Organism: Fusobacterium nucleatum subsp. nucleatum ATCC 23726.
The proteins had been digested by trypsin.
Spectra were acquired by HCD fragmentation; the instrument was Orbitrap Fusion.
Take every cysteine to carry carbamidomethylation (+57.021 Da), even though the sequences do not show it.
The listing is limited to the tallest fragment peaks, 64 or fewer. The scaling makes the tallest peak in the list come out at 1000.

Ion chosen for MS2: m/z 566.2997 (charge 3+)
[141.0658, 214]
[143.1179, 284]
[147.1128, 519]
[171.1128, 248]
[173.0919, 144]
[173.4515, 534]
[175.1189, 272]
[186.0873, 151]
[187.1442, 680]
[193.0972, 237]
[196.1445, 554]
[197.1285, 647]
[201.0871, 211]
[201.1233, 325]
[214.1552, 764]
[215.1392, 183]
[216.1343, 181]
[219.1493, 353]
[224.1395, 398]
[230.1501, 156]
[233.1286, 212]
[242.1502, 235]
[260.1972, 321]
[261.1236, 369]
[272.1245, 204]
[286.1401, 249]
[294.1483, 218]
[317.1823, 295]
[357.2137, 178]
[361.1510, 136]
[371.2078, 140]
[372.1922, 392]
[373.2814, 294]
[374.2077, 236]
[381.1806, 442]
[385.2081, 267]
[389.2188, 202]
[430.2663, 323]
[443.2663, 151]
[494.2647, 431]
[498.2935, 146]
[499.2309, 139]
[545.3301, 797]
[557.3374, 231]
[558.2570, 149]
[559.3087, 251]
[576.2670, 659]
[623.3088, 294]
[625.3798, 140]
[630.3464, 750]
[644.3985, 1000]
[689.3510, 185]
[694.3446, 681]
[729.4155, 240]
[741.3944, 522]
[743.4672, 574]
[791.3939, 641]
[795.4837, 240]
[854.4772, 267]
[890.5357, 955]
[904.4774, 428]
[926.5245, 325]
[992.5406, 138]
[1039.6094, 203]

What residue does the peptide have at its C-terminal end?
K = lysine.

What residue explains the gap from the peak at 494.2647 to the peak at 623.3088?
That is a gap of 129.0441, so it matches glutamate (E) (residue mass 129.0426).

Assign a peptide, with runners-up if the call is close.
SKPYLSDLVAELSM(ox)K (prob. 0.99)

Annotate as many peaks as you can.
630.35 y(6)-CH4SO | 694.34 y(6) | 791.39 b(7) | 147.11 y(1) | 381.18 y(3) | 494.26 y(4) | 904.48 b(8) | 430.27 y(4)-CH4SO | 317.18 y(3)-CH4SO | 623.31 y(5) | 559.31 y(5)-CH4SO | 729.42 y(7)-CH4SO | 294.15 y(2) | 216.13 b(2) | 230.15 y(2)-CH4SO
Further peaks fit a co-eluting peptide: QLFVVGDLIK, 2+, precursor 566.34. Ions: 242.15 b(2) | 260.20 y(2) | 373.28 y(3) | 389.22 b(3) | 545.33 y(5) | 644.40 y(6) | 743.47 y(7) | 890.54 y(8)